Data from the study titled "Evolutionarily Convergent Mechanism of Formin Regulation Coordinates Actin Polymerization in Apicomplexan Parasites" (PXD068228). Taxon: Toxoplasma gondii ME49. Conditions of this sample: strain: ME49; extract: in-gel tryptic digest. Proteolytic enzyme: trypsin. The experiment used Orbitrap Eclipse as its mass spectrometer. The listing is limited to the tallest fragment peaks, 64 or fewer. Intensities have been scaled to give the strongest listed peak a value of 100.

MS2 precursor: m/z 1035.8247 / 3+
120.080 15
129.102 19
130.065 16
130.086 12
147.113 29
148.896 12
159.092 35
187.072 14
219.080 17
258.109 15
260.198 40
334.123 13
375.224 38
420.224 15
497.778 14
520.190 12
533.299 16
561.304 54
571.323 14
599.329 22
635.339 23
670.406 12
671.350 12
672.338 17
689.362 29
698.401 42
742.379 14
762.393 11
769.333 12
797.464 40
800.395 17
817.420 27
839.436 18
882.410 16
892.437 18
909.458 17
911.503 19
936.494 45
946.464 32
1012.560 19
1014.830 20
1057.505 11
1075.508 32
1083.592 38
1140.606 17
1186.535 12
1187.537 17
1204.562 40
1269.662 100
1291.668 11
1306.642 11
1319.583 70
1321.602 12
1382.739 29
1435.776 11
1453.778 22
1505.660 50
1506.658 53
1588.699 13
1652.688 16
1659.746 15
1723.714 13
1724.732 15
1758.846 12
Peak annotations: 147.113 is y1, 260.198 is y2, 375.224 is y3, 561.304 is y4, 689.362 is y5, 817.420 is y6, 946.464 is y7, 1075.508 is y8, 1204.562 is y9, 1319.583 is y10, 1505.660 is y11, 1652.688 is y12, 1723.714 is y13, 599.329 is b5, 698.401 is b6, 797.464 is b7, 911.503 is b8, 1012.560 is b9, 1083.592 is b10, 1140.606 is b11, 1269.662 is b12, 635.339 is b12++, 1382.739 is b13, 1453.778 is b14, 129.102 is y1-H2O, 130.086 is y1-NH3, 671.350 is y5-H2O, 672.338 is y5-NH3, 800.395 is y6-NH3, 1057.505 is y8-H2O, 1186.535 is y9-H2O, 1187.537 is y9-NH3, 1588.699 is y12-CH4SO, 497.778 is b9-H2O++, 533.299 is b10-H2O++, 1435.776 is b14-H2O, 670.406 is a6, 187.072 is int(GE), 219.080 is int(AM(+15.99)), 258.109 is int(EQ), 334.123 is int(M(+15.99)W), 520.190 is int(AM(+15.99)WD), 159.092 is imm. W, 1506.658 is y11 isotope
Leading candidate: KGNLWVVNTAGEIAM(+15.99)WDEEEQQWDLK - 0.99
Molecular formula: C138H205N35O45S; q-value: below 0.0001; Protein's organism: Toxoplasma gondii; Observed mass: 3104.452 Da